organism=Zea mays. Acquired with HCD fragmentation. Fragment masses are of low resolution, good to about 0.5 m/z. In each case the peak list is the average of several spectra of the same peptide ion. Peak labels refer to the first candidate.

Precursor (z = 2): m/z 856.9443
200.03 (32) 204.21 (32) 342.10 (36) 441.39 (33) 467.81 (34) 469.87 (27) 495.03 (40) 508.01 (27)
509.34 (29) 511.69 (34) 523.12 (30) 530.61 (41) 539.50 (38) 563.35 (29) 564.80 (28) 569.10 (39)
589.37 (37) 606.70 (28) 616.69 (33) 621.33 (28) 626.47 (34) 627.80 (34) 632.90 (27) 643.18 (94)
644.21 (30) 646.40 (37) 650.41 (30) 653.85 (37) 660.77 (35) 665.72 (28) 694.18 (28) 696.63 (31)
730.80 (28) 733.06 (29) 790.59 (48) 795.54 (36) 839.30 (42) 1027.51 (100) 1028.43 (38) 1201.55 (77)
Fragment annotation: {"204.21": "y2 +GK", "643.18": "y7", "1027.51": "y11", "1201.55": "y13 +SS", "200.03": "b2 +AQ", "342.10": "b4 +AA", "644.21": "y7 M+1", "1028.43": "y11 M+1"}
Likeliest peptide: AQAAAVSSPSVTPASPSGK
Est. probability: 0.90
Lower-ranked matches: none
Mods: none; Calculated monoisotopic mass: 1711.8741 Da; Share of listed intensity explained: 29%; Bond coverage: 6 of 18